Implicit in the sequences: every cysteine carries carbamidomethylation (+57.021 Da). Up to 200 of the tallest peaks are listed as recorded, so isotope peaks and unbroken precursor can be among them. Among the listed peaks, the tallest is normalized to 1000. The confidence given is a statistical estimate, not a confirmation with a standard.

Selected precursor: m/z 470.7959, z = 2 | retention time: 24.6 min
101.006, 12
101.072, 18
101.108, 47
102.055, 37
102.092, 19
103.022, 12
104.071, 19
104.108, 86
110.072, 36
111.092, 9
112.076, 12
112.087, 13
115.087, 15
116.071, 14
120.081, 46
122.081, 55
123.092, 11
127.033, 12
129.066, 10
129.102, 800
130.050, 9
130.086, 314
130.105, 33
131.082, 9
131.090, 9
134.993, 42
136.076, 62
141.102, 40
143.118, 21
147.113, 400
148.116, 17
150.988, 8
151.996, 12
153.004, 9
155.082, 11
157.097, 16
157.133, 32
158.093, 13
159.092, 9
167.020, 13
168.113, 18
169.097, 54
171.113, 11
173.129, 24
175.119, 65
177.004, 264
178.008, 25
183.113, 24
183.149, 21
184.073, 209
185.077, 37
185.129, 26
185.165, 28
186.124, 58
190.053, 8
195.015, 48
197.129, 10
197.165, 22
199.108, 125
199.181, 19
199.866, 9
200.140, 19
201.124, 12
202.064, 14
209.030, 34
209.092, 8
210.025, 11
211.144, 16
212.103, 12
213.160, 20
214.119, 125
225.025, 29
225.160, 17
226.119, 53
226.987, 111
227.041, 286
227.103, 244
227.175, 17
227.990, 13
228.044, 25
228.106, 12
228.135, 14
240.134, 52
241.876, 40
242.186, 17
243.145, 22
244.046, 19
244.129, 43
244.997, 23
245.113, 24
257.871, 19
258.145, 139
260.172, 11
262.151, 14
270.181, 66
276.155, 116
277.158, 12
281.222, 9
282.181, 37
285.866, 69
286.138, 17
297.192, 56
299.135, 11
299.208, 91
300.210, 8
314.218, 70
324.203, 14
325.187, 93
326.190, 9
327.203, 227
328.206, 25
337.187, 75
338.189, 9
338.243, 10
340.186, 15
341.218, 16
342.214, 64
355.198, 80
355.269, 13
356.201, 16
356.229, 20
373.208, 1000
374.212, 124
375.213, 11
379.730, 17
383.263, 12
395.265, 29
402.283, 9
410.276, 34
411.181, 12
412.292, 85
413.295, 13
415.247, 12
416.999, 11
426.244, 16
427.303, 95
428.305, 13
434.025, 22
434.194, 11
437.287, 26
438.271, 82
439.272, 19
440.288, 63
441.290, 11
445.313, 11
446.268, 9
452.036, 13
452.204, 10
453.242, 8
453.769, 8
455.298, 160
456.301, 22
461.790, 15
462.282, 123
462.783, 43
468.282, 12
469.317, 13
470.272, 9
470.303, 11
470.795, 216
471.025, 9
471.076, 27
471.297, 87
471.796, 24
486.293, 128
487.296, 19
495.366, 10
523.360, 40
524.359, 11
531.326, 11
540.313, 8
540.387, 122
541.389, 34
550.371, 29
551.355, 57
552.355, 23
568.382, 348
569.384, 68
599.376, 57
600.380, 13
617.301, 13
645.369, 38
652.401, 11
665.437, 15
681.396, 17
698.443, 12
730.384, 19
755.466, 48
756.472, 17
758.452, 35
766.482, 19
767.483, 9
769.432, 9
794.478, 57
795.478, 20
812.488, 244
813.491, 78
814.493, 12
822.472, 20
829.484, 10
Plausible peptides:
1. KGGVLLPEK - 99%
Modified residues: none | Calculated mass: 939.5753 Da | Matched intensity: 66% | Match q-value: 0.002 | Measured neutral mass: 939.577 Da | Specificity: one end was not made by the enzyme | Order taken from the database: none
Ions assigned:
373.21	y3
129.10	y1-H2O
147.11	y1
568.38	b6
130.09	y1-NH3
812.49	y8
227.10	internal-PE
327.20	internal-GGVL
470.80	parent++
455.30	b5
258.15	y2-H2O
486.29	y4
214.12	internal-GGV
199.11	internal-PE-CO
374.21	y3 13C
462.28	parent-NH3++
540.39	a6
276.16	y2
427.30	a5
325.19	b4-NH3
471.30	parent++ 13C
438.27	b5-NH3
355.20	y3-H2O
813.49	y8 13C
314.22	a4
569.38	b6 13C
270.18	internal-GVL
342.21	b4
186.12	b2
599.38	y5
551.36	b6-NH3
794.48	b8
169.10	b2-NH3
226.12	b3-NH3
755.47	y7
101.11	a1
462.78	parent-NH3++ 13C
102.06	immonium E
541.39	a6 13C
130.11	y1-H2O 13C
550.37	b6-H2O
185.17	internal-VL-CO
437.29	b5-H2O
328.21	internal-GGVL 13C
471.80	parent++ 13C2
552.36	b6-NH3 13C
456.30	b5 13C
243.15	b3
183.15	internal-LP-CO
213.16	internal-VL
795.48	b8 13C
766.48	a8
439.27	b5-NH3 13C
487.30	y4 13C
199.18	internal-LL-CO
168.11	b2-H2O
148.12	y1 13C
227.18	internal-LL
756.47	y7 13C
211.14	internal-LP
356.20	y3-H2O 13C
157.10	internal-GV
340.19	internal-LPE
665.44	b7
461.79	parent-H2O++
324.20	b4-H2O
600.38	y5 13C
428.31	a5 13C
383.26	internal-GVLL
814.49	y8 13C2
468.28	y4-H2O
277.16	y2 13C
698.44	y6
375.21	y3 13C2
767.48	a8 13C
131.09	y1-NH3 13C
326.19	b4-NH3 13C
209.09	internal-PE-H2O

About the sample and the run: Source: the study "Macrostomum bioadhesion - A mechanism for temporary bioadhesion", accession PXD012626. The sample under study is from Macrostomum lignano. Conditions of this sample: strain: DV1. The proteins underwent trypsin digestion. Instrument used: Q Exactive. Fragmentation used: HCD.